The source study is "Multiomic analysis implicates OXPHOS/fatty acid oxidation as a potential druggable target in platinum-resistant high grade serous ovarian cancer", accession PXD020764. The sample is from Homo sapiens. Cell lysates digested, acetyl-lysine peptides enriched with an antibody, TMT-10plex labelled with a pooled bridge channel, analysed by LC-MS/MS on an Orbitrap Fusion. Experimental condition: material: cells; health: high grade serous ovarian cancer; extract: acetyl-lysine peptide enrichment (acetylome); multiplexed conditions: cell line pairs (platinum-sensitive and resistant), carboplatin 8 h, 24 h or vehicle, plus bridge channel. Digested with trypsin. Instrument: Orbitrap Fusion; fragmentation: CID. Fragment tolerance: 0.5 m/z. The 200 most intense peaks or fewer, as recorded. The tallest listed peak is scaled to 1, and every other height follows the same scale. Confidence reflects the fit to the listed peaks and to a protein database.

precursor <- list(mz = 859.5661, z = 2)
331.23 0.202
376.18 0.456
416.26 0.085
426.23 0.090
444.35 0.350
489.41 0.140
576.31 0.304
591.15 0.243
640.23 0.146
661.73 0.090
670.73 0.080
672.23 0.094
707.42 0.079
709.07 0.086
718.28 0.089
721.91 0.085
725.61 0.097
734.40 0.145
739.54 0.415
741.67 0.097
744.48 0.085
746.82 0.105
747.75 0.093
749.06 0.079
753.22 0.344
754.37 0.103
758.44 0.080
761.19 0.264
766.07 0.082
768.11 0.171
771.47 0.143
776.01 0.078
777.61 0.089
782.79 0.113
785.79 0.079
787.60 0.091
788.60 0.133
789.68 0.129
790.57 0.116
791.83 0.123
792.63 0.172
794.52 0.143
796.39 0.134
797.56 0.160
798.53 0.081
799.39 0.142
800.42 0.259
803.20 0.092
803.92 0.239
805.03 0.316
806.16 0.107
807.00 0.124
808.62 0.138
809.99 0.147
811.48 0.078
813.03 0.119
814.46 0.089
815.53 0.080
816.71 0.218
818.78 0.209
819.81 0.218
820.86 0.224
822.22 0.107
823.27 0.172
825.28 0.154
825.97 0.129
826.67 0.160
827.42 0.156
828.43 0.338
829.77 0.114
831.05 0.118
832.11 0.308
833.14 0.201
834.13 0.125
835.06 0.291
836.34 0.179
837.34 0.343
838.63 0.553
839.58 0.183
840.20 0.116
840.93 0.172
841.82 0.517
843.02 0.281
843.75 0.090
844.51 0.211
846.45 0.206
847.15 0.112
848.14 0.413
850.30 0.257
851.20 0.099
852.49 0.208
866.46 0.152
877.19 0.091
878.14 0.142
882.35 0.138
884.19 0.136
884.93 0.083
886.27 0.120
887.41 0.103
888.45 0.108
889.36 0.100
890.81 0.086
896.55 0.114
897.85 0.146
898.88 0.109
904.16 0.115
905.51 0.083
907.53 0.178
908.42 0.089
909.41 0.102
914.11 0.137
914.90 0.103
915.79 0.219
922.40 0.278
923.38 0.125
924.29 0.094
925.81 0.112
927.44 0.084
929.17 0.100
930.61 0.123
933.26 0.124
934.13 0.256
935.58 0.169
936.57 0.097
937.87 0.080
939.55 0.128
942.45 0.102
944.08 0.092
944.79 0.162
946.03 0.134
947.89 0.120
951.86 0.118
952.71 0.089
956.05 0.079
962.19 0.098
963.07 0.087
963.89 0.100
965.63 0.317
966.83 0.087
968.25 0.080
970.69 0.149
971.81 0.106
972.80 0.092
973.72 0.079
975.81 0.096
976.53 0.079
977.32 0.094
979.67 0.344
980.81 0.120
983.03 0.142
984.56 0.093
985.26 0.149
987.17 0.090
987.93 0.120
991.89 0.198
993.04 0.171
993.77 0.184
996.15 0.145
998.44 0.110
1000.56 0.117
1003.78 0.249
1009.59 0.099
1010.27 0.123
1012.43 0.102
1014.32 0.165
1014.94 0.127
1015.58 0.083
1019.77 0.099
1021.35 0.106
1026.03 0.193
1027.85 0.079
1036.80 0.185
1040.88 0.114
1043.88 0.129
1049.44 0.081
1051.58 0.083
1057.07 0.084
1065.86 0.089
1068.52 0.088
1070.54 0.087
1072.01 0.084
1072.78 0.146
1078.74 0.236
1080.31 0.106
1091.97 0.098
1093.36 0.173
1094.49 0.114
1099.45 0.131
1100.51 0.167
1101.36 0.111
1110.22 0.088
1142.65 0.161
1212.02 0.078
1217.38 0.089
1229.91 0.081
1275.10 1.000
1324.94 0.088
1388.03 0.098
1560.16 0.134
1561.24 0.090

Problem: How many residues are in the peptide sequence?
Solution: Length: 11 residues.

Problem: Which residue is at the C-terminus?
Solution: The residue is lysine (K).

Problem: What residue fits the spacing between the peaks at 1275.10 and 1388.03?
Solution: Here the gap is 112.93, a match for leucine or isoleucine (L/I) with its residue mass of 113.08.

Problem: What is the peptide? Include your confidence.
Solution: [TMT6plex]-TLPVLLLYSIK[TMT6plex] (confidence 0.99)

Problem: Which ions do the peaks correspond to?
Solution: 331.23 (b1); 376.18 (y1); 416.26 (a2); 426.23 (b2-H2O); 444.35 (b2); 489.41 (y2); 576.31 (y3); 739.54 (y4); 852.49 (y5); 866.46 (b6); 965.63 (y6); 979.67 (b7); 980.81 (b7 M+1); 1078.74 (y7); 1142.65 (b8); 1229.91 (b9); 1275.10 (y9); 1388.03 (y10)

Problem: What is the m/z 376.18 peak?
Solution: The ion y1 gives the peak at m/z 376.18; it corresponds to the last residue (K), charge 1+.

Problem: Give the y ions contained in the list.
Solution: y1, y2, y3, y4, y5, y6, y7, y9 and y10.

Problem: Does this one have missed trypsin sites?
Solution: None present.